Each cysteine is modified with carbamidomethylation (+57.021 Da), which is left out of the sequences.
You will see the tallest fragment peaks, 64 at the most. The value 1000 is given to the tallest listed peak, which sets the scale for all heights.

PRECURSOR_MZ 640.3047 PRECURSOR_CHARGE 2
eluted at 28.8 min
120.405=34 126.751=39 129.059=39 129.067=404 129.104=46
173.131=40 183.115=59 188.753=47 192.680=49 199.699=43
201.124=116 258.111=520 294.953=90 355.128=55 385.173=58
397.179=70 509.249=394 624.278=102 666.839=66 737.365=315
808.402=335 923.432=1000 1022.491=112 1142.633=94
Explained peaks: 509.249 y4, 624.278 y5, 737.365 y6, 808.402 y7, 923.432 y8, 1022.491 y9, 129.067 b2, 258.111 b3
Peptide call: GAEVN(deam)ALDGYNR
How sure: almost certain
Theoretical neutral mass: 1278.5840 Da; Backbone bonds with an ion: 7 of 11; Protein match: Ankyrin repeat and SOCS box protein 8 (ASB8, Q9H765); Order not shown by the fragments: G1-A2, G9-R12

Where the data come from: The analysed material came from Homo sapiens. Digestion: trypsin. The peptide ions were fragmented by HCD.